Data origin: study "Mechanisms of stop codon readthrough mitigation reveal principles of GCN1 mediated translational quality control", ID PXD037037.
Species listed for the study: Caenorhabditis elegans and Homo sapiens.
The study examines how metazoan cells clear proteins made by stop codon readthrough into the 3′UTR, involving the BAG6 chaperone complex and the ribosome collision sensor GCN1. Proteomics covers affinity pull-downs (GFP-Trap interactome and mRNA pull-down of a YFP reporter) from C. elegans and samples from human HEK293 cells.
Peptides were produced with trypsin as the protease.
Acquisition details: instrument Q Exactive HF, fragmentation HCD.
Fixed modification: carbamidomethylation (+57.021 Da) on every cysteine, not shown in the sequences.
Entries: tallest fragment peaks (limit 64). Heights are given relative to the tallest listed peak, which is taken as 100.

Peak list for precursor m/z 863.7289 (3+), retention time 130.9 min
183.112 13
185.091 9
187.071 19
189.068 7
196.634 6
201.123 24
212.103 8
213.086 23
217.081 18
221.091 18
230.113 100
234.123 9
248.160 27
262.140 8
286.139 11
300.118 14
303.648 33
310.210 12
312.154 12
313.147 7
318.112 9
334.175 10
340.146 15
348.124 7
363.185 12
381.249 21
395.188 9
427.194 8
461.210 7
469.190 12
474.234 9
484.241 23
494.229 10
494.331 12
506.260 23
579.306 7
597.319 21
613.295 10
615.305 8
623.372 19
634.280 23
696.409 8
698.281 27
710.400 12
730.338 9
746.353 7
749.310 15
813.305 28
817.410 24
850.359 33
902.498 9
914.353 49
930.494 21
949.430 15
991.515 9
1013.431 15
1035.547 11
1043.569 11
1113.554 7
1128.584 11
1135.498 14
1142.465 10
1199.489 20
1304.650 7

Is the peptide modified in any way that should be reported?
Yes. On the peptide: oxidation on M20.

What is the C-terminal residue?
Lysine (K).

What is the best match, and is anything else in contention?
YGLPDSLAILSEMGEVTDGM[Oxidation]MDTK [good] / YGLPDSLAILSEMGEVTDGMM[Oxidation]DTK [speculative]
The site of the modification is ambiguous.

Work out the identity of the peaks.
ion	m/z
b2	221.091
y2	248.160
internal GEV	286.139
internal PDS	300.118
internal EMG	318.112
b3	334.175
internal SEM	348.124
y3	363.185
internal PDSLA	484.241
y4	494.229
internal PDSLAI	597.319
y6-CH4SO	634.280
y6	698.281
y7-CH4SO	749.310
y7	813.305
b8	817.410
y8-CH4SO	850.359
a9	902.498
y8	914.353
b9	930.494
y9-CH4SO	949.430
y9	1013.431
b10	1043.569
y10	1142.465
y11	1199.489

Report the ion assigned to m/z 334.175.
It is b3 at m/z 334.175: the first 3 residues (YGL), charge 1+.

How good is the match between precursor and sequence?
Calculated m/z 863.7305 implies an error of -1.8 ppm.